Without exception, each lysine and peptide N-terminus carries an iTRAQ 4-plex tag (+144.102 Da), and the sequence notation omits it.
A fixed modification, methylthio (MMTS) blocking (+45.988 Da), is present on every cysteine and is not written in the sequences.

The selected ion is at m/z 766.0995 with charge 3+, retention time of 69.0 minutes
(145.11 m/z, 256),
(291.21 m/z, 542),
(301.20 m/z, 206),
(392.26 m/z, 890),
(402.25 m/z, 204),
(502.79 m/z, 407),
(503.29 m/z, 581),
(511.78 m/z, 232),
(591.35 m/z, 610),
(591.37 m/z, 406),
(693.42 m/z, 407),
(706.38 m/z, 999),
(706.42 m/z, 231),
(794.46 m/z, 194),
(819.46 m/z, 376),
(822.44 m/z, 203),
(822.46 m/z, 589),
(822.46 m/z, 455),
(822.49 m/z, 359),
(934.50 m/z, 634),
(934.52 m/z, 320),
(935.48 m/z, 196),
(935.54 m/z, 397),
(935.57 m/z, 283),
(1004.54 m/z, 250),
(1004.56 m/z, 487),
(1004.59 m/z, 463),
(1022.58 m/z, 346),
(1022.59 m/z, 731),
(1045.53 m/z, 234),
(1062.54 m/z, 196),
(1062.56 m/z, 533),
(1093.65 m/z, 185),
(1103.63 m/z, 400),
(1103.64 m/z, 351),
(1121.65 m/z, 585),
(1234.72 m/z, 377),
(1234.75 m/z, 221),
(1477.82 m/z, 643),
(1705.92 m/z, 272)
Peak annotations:
| m/z | ion |
|---|---|
| 291.21 | y1 |
| 392.26 | y2 |
| 402.25 | KE internal |
| 502.79 | b6-H2O++ |
| 503.29 | y3-NH3 |
| 591.35 | y4 |
| 693.42 | b3 |
| 706.38 | y5 |
| 794.46 | a4 |
| 819.46 | y6 |
| 822.46 | b4 |
| 934.50 | y7 |
| 935.54 | b5 |
| 1004.56 | b6-H2O |
| 1022.58 | b6 |
| 1045.53 | y8-NH3 |
| 1062.56 | y8 |
| 1093.65 | a7 |
| 1103.63 | b7-H2O |
| 1121.65 | b7 |
| 1234.72 | b8 |
| 1477.82 | b10 |
| 1705.92 | b12 |
What it could be:
1) FKEELSVLQDLDAQTK - 99%
Modified residues: only the fixed ones
Molecular formula: C94[13C]9H170N23[15N]3O32
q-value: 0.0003
Measured neutral mass: 2295.277 Da
Residues the ladder does not order: F1-E3, A13-Q14

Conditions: Sample organism: Arabidopsis thaliana. The sample: material: root; fraction: SCX fraction 48. Protease used: trypsin. The peptides were measured on TripleTOF 5600.